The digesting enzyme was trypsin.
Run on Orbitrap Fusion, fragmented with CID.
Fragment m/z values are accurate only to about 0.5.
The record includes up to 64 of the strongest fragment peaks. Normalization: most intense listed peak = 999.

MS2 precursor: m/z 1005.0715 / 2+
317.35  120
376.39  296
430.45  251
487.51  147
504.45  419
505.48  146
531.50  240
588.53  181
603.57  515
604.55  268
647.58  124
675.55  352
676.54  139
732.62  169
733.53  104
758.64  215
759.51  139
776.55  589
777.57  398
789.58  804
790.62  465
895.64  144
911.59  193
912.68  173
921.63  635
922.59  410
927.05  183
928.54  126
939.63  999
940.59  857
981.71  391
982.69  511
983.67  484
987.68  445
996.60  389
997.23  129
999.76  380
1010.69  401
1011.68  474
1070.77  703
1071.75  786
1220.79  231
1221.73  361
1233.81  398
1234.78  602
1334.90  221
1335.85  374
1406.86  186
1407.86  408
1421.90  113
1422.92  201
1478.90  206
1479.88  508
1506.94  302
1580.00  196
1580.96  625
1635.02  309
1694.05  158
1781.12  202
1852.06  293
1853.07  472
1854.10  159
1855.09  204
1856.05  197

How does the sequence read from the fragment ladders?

The precursor at m/z 1005.0715, charge 2+, has a neutral mass of 2008.128 Da.

Stepping through the y ions from the C-terminus, beginning from water plus a proton (19.018):
y1 376.39: +357.37 = K(+229.16)
y2 504.45: +128.06 = Q
y3 603.57: +99.12 = V
y4 732.62: +129.05 = E
y5 789.58: +56.96 = G
y7 999.76: +210.18 = a gap, perhaps L/I + P
y8 1070.77: +71.01 = A
y9 1233.81: +163.04 = Y
y10 1334.90: +101.09 = T
y11 1421.90: +87.00 = S
y12 1478.90: +57.00 = G
y13 1580.00: +101.10 = T
Last y -> MH+ (whole peptide): 429.14 = a gap, perhaps A + E, or L/I + S, or T + V, after taking off the terminal +229.16

Reading from the N-terminal end, the b series starts at a proton (1.007):
b1 317.35: +316.34 = S with the terminal +229.16
b2 430.45: +113.10 = L/I
b3 531.50: +101.05 = T
b4 588.53: +57.03 = G
b5 675.55: +87.02 = S
b6 776.55: +101.00 = T
b7 939.63: +163.08 = Y
b8 1010.69: +71.06 = A
b10 1220.79: +210.10 = a gap, perhaps L/I + P
b ion 1406.86: +186.07 = a gap, perhaps W, or A + D, or E + G, or S + V
The gap from the last b ion to the whole peptide (MH+, less water) is 584.27, which corresponds to an unresolved gap

That gives [+229.1629]-SLTGSTYA[210.10]GEVQK[+229.1629]; these steps do not settle the rest. L is written for L/I.

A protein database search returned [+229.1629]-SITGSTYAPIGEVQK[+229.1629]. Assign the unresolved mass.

PI accounts for the 210.10 gap (calc. 210.137).
Peptide mass: 2008.125 Da (calculated).

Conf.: almost certain
Identified fragments: 317.35 b1, 376.39 y1, 430.45 b2, 487.51 y2-NH3, 504.45 y2, 505.48 y2 M+1, 531.50 b3, 588.53 b4, 603.57 y3, 604.55 y3 M+1, 647.58 a5, 675.55 b5, 676.54 b5 M+1, 732.62 y4, 733.53 y4 M+1, 758.64 b6-H2O, 776.55 b6, 789.58 y5, 790.62 y5 M+1, 911.59 a7, 921.63 b7-H2O, 922.59 b7-H2O M+1, 939.63 b7, 999.76 y7, 1010.69 b8, 1070.77 y8, 1220.79 b10, 1233.81 y9, 1334.90 y10, 1406.86 b12, 1421.90 y11, 1478.90 y12, 1580.00 y13